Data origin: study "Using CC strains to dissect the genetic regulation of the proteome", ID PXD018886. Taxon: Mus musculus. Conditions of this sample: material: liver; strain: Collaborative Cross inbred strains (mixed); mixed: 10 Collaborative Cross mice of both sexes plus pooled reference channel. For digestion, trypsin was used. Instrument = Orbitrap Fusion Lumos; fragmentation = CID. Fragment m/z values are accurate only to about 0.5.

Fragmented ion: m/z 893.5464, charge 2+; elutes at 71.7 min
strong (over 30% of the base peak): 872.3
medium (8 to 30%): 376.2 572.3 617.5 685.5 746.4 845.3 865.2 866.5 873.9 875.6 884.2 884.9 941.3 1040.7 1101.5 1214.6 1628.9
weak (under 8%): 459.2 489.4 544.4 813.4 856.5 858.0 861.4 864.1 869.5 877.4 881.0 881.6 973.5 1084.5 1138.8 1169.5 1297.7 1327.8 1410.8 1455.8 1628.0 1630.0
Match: [+229.1629]-TQLIQQVEQLK[+229.1629], probability 0.99
Mass error: +0.9 ppm | Intensity explained: 42% | Backbone bonds with an ion: 10 of 10 | Taxon: Mus musculus | Precursor neutral mass: 1785.078 Da
Assigned peaks:
376.2  y1
459.2  b2
489.4  y2
544.4  a3
572.3  b3
617.5  y3
685.5  b4
746.4  y4
813.4  b5
845.3  y5
884.2  precursor-H2O 2+
973.5  y6
1040.7  b7
1084.5  y7-NH3
1101.5  y7
1169.5  b8
1214.6  y8
1297.7  b9
1327.8  y9
1410.8  b10
1455.8  y10